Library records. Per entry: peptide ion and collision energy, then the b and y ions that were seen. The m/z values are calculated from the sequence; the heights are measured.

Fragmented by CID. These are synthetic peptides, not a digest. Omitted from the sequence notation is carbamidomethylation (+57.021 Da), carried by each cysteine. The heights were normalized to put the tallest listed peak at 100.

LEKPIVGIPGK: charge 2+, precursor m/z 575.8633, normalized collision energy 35
780.498,100(y8) 454.800,60(y9++) 301.187,42(y3)
850.540,38(b8) 908.593,11(y9) 471.293,11(y5)
680.434,9(b6) 243.134,5(b2) 371.229,4(b3)
683.445,3(y7) 204.134,3(y2) 519.321,3(y10++)
390.753,3(y8++) 737.456,2(b7) 414.271,2(y4)
581.366,1(b5) 1004.614,1(b10) 468.282,1(b4)
947.592,1(b9) 1037.635,1(y10) 425.773,1(b8++)
474.300,1(b9++) 570.361,1(y6) 369.231,1(b7++)
342.226,1(y7++) 285.684,1(y6++) 291.186,1(b5++)
236.150,1(y5++)

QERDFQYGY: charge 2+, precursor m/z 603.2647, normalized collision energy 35
804.363,100(b6) 512.728,92(b8++) 402.166,83(y3)
484.217,59(b7++) 239.103,49(y2) 967.427,49(b7)
1024.448,19(b8) 182.081,18(y1) 676.305,15(b5)
530.225,10(y4) 677.293,9(y5) 948.421,8(y7)
529.237,6(b4) 414.210,6(b3) 338.656,2(b5++)
258.108,2(b2) 792.320,2(y6) 539.235,2(y8++)
1077.464,1(y8) 265.122,1(b4++)

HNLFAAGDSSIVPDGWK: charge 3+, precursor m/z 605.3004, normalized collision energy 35
701.362,100(y6) 557.270,42(b11++) 814.446,35(y7)
457.212,23(b9++) 390.214,22(y3) 583.299,17(b5)
834.394,13(b16++) 655.330,12(b13++) 826.384,12(b8)
901.478,10(y8) 580.783,9(y11++) 1000.448,8(b10)
654.336,8(b6) 512.262,8(b4) 1113.532,8(b11)
413.696,7(b8++) 500.728,7(b10++) 301.650,7(y5++)
505.241,6(y4) 407.727,6(y7++) 494.759,6(y9++)
351.184,5(y6++) 741.355,5(b15++) 327.672,4(b6++)
913.416,4(b9) 356.182,4(b7++) 451.243,4(y8++)
711.357,4(b7) 552.272,3(y10++) 333.192,3(y2)
616.301,2(y12++) 1212.601,2(b12) 988.510,2(y9)
365.193,2(b3) 183.100,1(b3++) 781.896,1(y15++)
292.153,1(b5++) 602.293,1(y5) 252.109,1(b2)
1160.558,1(y11) 253.124,1(y4++) 1103.537,1(y10)
606.804,1(b12++) 1302.632,1(y13) 1481.702,1(b15)

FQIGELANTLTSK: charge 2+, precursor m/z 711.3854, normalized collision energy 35
1146.636,100(y11) 1033.552,85(y10) 276.134,49(b2)
734.404,45(y7) 847.488,37(y8) 663.367,33(y6)
688.366,30(b6) 335.193,20(y3) 1087.578,19(b10)
389.218,18(b3) 575.282,15(b5) 759.404,15(b7)
1188.626,13(b11) 976.531,13(y9) 549.324,12(y5)
873.446,12(b8) 573.822,11(y11++) 448.277,9(y4)
974.494,8(b9) 1275.658,7(b12) 1274.695,7(y12)
234.145,5(y2) 424.248,5(y8++) 446.240,5(b4)
517.280,2(y10++) 332.187,1(y6++)

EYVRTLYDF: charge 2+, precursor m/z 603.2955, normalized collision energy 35
281.113,100(y2) 444.177,81(y3) 762.414,57(b6)
925.478,54(b7) 520.756,34(b8++) 814.409,28(y6)
1040.505,26(b8) 913.478,18(y7) 658.308,13(y5)
548.283,11(b4) 649.330,11(b5) 293.113,8(b2)
557.261,7(y4) 392.182,7(b3) 538.774,3(y8++)
463.243,3(b7++) 457.243,1(y7++) 325.169,1(b5++)
1076.541,1(y8) 381.711,1(b6++) 407.708,1(y6++)